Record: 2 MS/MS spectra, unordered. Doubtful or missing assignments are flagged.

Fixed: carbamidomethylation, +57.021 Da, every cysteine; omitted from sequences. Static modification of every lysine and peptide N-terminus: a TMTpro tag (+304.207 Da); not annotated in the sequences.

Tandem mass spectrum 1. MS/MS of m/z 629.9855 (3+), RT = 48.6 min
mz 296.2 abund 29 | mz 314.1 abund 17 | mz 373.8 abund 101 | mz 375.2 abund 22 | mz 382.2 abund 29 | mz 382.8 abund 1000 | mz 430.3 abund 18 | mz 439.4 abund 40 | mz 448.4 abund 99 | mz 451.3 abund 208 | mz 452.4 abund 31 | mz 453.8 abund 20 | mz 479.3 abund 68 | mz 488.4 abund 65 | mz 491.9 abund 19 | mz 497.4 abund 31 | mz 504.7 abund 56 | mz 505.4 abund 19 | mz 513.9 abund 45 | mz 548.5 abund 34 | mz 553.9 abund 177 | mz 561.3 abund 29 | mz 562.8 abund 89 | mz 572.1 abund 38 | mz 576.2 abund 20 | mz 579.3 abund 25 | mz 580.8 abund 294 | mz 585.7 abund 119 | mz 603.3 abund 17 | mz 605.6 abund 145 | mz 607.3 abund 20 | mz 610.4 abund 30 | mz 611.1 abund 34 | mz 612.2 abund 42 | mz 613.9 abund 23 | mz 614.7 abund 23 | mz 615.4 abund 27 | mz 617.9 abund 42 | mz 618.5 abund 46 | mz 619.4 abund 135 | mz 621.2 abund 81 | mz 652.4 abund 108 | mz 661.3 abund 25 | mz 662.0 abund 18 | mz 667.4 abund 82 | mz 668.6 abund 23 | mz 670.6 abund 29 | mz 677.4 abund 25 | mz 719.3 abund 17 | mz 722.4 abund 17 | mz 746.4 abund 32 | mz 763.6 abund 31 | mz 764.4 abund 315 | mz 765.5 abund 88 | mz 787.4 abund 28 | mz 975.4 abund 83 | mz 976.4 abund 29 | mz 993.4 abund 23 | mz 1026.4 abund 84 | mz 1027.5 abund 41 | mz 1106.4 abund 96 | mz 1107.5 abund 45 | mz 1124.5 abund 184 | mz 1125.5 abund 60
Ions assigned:
y1	451.3
y3	667.4
y4	764.4
y4++	382.8
b6	993.4
b6++	497.4
b7	1124.5
b7++	562.8
y4-H2O	746.4
b6-H2O	975.4
b7-H3PO4	1026.4
b7-H2O	1106.4
b7-H3PO4++	513.9
b7-H2O++	553.9
b10-H3PO4++	670.6
y5++ or b6-H3PO4++	448.4
y1 isotope	452.4
y4 isotope	765.5
b6-H2O isotope	976.4
b7-H3PO4 isotope	1027.5
b7-H2O isotope	1107.5
b7 isotope	1125.5
What it could be:
1) TVS(+79.97)FSSMPSEK (prob. 0.60)
2) TVSFS(+79.97)SMPSEK (prob. 0.30)
3) T(+79.97)VSFSSMPSEK (prob. 0.05)

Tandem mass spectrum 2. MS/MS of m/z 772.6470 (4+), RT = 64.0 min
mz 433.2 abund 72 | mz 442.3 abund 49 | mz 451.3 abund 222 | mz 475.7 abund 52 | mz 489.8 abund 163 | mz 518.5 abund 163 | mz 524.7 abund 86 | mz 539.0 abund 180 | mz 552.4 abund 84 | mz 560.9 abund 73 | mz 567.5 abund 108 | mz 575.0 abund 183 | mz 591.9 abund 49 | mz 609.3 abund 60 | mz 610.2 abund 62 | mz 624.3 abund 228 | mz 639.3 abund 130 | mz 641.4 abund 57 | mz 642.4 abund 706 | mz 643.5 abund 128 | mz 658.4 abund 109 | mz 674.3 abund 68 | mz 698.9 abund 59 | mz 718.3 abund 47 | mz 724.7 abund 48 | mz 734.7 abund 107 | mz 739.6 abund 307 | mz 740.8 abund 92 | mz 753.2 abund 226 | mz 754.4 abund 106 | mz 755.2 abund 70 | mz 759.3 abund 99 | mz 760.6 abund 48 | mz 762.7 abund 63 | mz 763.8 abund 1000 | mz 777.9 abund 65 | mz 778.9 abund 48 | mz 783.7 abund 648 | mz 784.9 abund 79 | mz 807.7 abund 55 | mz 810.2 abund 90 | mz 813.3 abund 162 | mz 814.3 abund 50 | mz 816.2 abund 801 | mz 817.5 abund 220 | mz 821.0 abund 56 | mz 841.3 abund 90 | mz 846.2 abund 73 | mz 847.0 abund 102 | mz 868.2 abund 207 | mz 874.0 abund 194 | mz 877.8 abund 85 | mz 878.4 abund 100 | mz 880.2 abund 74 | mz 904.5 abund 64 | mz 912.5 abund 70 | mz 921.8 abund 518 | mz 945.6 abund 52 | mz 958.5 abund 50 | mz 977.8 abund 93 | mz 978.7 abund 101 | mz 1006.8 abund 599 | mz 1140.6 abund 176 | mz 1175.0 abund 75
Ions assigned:
y1	451.3
y2	552.4
y3	639.3
y6	958.5
y8++	591.9
y9++	642.4
y10++	698.9
y12++	813.3
y13++	877.8
y14++	921.8
y15++	977.8
y16++	1006.8
b1	442.3
b2	609.3
b7++	539.0
b8++	567.5
b7-H3PO4++	489.8
b8-H3PO4++	518.5
b9-H3PO4++	575.0
b15-H3PO4++	904.5
b3-H3PO4 or b9++	624.3
What it could be:
1) HS(+79.97)LPSGLGLSETQITSHGFDSTK (prob. 0.55)
2) HSLPS(+79.97)GLGLSETQITSHGFDSTK (prob. 0.45)

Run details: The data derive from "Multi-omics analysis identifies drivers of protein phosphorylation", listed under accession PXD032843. The sample material stems from Mus musculus. The study asks which genetic factors drive protein phosphorylation across genetically diverse mice. Heart, kidney and liver from one male and one female mouse of each of 58 Collaborative Cross strains were profiled for proteins, phosphopeptides and transcripts. Phosphorylation QTL were mapped and mediation analysis identified kinases and other regulators. Each run is a TMT multiplex of many mice. The protease used was Lys-C. The method of fragmentation was CID. Expect fragment mass errors of up to 0.5 m/z.